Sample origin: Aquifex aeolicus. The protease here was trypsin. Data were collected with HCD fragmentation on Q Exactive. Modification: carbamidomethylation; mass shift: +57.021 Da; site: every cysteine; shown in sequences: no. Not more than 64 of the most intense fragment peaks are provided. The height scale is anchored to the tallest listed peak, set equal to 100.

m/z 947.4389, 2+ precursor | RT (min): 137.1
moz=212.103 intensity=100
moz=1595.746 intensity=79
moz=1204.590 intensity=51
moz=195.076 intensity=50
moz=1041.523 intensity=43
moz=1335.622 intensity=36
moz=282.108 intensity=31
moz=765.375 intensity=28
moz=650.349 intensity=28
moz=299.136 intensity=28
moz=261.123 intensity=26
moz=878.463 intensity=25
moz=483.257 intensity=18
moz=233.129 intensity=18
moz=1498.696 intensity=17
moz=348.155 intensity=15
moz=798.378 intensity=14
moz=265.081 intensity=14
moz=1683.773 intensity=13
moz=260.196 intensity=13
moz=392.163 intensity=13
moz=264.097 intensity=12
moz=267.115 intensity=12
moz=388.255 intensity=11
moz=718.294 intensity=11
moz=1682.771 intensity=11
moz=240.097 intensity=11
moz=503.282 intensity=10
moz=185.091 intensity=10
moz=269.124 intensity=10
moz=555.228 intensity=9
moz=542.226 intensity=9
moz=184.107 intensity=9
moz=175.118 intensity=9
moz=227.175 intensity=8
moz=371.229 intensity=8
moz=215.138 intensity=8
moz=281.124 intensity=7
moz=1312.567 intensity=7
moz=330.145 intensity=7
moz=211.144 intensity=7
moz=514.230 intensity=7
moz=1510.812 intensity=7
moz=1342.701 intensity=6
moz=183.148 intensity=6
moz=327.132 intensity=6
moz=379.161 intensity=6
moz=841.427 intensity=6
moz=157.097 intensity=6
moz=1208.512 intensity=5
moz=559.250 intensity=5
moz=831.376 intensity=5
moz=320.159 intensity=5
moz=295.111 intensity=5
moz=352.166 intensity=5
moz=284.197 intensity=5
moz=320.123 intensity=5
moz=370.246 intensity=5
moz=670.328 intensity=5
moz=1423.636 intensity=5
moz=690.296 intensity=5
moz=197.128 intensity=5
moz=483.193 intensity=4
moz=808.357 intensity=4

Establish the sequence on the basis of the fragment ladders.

The precursor appears at m/z 947.4389 with charge 2+; its neutral mass is 1892.863 Da.

y series read C-terminus first; origin at water plus a proton (19.018):
y2 260.196: +241.178 = possibly K + L/I
y3 388.255: +128.059 = Q
y4 503.282: +115.027 = D
y5 650.349: +147.067 = F
y6 765.375: +115.026 = D
y7 878.463: +113.088 = L/I
y8 1041.523: +163.060 = Y
y9 1204.590: +163.067 = Y
y10 1335.622: +131.032 = M
y11 1498.696: +163.074 = Y
y12 1595.746: +97.050 = P
y13 1682.771: +87.025 = S
MH+ - last y ion: 211.10 = possibly N + P

Series: b; read from: N-terminus; start: a proton (1.007):
b2 212.103: +211.096 = possibly N + P
b3 299.136: +87.033 = S
b5 559.250: +260.114 = possibly L/I + M(+15.99), or P + Y
b6 690.296: +131.046 = M

Sequence with mass gaps: [gap 211.096]SPYMYYLDFDQ[gap 241.178]. L is written for L/I.

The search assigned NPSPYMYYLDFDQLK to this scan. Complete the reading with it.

211.096: NP, 211.096 by calculation
241.178: LK, 241.179 by calculation
Calculated mass 1892.865 Da; observed 1892.863 Da.

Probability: 0.99
Ions assigned: 157.097 is int. PS-CO; 184.107 is a(2); 185.091 is int. PS; 195.076 is b(2)-NH3; 212.103 is b(2); 233.129 is int. PY-CO; 260.196 is y(2); 261.123 is int. PY; 267.115 is int. YM-CO; 281.124 is b(3)-H2O; 282.108 is b(3)-NH3; 295.111 is int. YM; 299.136 is b(3); 327.132 is int. YY; 330.145 is int. SPY-H2O; 348.155 is int. SPY; 370.246 is y(3)-H2O; 371.229 is y(3)-NH3; 379.161 is b(4)-NH3; 388.255 is y(3); 392.163 is int. PYM; 503.282 is y(4); 542.226 is b(5)-NH3; 555.228 is int. PYMY; 559.250 is b(5); 650.349 is y(5); 690.296 is b(6); 718.294 is int. PYMYY; 765.375 is y(6); 798.378 is y(12) 2+; 831.376 is int. PYMYYL; 878.463 is y(7); 1041.523 is y(8); 1204.590 is y(9); 1335.622 is y(10); 1498.696 is y(11); 1595.746 is y(12); 1682.771 is y(13); 1683.773 is y(13) iso1